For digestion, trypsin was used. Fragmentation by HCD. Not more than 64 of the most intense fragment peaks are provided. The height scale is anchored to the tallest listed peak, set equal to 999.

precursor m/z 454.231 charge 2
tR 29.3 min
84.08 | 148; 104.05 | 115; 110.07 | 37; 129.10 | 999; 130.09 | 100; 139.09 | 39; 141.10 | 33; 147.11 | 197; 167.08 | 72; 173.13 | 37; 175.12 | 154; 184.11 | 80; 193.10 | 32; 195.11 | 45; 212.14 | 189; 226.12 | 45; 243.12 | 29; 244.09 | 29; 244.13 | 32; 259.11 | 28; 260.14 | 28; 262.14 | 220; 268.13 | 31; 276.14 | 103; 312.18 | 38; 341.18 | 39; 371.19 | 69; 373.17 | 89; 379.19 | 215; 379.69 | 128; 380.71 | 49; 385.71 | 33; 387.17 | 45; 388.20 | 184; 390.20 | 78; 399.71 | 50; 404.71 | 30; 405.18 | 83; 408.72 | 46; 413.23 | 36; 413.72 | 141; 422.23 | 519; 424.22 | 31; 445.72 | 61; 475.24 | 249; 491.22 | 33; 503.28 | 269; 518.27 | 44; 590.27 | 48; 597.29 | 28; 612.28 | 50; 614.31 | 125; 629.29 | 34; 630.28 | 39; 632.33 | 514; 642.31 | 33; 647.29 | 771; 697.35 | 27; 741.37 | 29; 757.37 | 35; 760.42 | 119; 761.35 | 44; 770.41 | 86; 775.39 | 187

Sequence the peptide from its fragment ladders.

A precursor at m/z 454.231 with charge 2+ means a neutral mass of 906.447 Da.

y ions in order from the C-terminus, measured from water plus a proton (19.018):
y1 147.11: +128.09 = K
y2 262.14: +115.03 = D
y3 390.20: +128.06 = Q
y4 503.28: +113.08 = L/I
y5 632.33: +129.05 = E
y6 760.42: +128.09 = K
Mass difference, last y ion to MH+: 147.03 = M(+15.99)

b series, read from the N-terminus, starting from a proton (1.007):
b2 276.14: +275.13 = a gap (could be F + Q, or K + M(+15.99), in either order)
b3 405.18: +129.04 = E
b4 518.27: +113.09 = L/I
b6 761.35: +243.08 = a gap (could be D + Q, or E + N, in either order)
MH+ minus water minus the last b ion: 128.09 = K

Peptide matched to the spectrum: M[Oxidation]KELQDK, computed mass 906.448 Da. Caveat: nothing in these steps tells L from I.

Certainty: 99%
Labelled peaks:
imm K-NH3: 84.08
imm M: 104.05
y1-H2O: 129.10
y1-NH3: 130.09
y1: 147.11
b2-CH4SO: 212.14
y2-H2O: 244.13
b2-NH3: 259.11
y2: 262.14
b2: 276.14
b3-CH4SO: 341.18
internal-ELQ: 371.19
y3-NH3: 373.17
y6(2+): 380.71
b3-H2O: 387.17
y3: 390.20
b3: 405.18
prec-CH4SO(2+): 422.23
prec-NH3(2+): 445.72
y4: 503.28
b4: 518.27
y5-H2O: 614.31
b5-NH3: 629.29
y5: 632.33
b6-CH4SO: 697.35
y6: 760.42
b6: 761.35
Likely co-fragmented peptide: MKGDYHR (2+), giving y1 175.12, b2 260.14, y2 312.18, y3 475.24, y4 590.27, y5 647.29, y6 775.39